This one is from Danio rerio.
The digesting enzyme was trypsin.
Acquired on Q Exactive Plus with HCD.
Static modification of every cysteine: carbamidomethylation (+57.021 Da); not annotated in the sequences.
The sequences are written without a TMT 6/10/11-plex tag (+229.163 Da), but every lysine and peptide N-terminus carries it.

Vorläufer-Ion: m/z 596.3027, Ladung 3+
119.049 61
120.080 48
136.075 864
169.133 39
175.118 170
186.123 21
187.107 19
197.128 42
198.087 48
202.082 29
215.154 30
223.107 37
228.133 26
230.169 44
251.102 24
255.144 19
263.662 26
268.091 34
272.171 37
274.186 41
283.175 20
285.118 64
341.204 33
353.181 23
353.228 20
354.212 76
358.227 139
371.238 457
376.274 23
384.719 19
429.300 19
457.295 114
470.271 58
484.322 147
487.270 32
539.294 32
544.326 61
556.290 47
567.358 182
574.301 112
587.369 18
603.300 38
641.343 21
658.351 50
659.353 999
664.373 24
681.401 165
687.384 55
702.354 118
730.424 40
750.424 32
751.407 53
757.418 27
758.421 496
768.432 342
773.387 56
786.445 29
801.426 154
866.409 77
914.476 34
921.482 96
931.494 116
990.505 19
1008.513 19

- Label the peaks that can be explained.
  m/z 175.118: y1 +R
m/z 274.186: y2 +V
m/z 371.238: y3 +P
m/z 186.123: y3++
m/z 484.322: y4 +L
m/z 866.409: y7 +SNT[Phospho]
m/z 358.227: b1 +Q
m/z 457.295: b2 +V
m/z 544.326: b3 +S
m/z 659.353: b4 +D
m/z 758.421: b5 +V
m/z 921.482: b6 +Y
m/z 1008.513: b7 +S
m/z 353.228: y3-H2O
m/z 354.212: y3-NH3
m/z 567.358: y5-H3PO4
m/z 681.401: y6-H3PO4
m/z 341.204: y6-H3PO4++
m/z 768.432: y7-H3PO4
m/z 384.719: y7-H3PO4++
m/z 931.494: y8-H3PO4
m/z 641.343: b4-H2O
m/z 990.505: b7-H2O
m/z 429.300: a2
m/z 730.424: a5
m/z 169.133: internal PV-CO
m/z 187.107: internal VS
m/z 197.128: internal PV
m/z 202.082: internal SN
m/z 223.107: internal YS-CO
m/z 251.102: internal YS
m/z 136.075: immonium Y
m/z 230.169: whole tag

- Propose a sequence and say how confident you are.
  {"QVSDVYSNT[Phospho]LPVR": "firm, 99%"}

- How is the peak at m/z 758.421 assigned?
  The signal at m/z 758.421 corresponds to b5, namely the first 5 residues (QVSDV), charge 1+.

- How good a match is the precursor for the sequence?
  The deviation from the calculated m/z of 596.3028 is -0.1 ppm.

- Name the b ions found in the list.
  b1, b2, b3, b4, b5, b6 and b7.